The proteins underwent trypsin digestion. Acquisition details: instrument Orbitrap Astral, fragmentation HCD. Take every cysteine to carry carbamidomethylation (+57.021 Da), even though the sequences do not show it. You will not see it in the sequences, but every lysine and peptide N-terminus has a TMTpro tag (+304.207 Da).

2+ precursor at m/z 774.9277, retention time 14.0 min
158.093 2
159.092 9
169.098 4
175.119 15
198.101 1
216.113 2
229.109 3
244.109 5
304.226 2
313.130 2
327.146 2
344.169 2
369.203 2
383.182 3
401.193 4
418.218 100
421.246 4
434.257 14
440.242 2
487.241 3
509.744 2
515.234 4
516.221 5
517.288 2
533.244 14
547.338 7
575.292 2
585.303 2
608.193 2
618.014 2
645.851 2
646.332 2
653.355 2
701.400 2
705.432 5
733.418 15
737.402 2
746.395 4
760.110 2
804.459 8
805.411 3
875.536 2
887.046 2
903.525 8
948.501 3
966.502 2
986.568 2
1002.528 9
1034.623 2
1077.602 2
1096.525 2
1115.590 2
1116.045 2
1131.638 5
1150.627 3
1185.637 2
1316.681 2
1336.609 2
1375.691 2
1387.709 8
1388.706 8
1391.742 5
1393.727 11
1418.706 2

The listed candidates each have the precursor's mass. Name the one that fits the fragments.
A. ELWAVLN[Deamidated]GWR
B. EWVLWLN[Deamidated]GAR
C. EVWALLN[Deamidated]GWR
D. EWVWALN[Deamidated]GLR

Which one? A, ELWAVLN[Deamidated]GWR. Matching b and y ions: 12 for A, 4 for B, 8 for C and 3 for D.

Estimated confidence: 99%
Annotation: 418.22: y3 | 175.12: y1 | 733.42: b3 | 533.24: y4 | 434.26: b1 | 159.09: imm(W) | 1002.53: y8 | 903.53: b5 | 804.46: b4 | 547.34: b2 | 705.43: a3 | 516.22: y4-NH3 | 1131.64: b7 | 244.11: int. GW | 515.23: y4-H2O | 401.19: y3-NH3 | 646.33: y5 | 216.11: int. GW-CO | 158.09: y1-NH3 | 1115.59: y9 | 344.17: y2-NH3 | 875.54: a5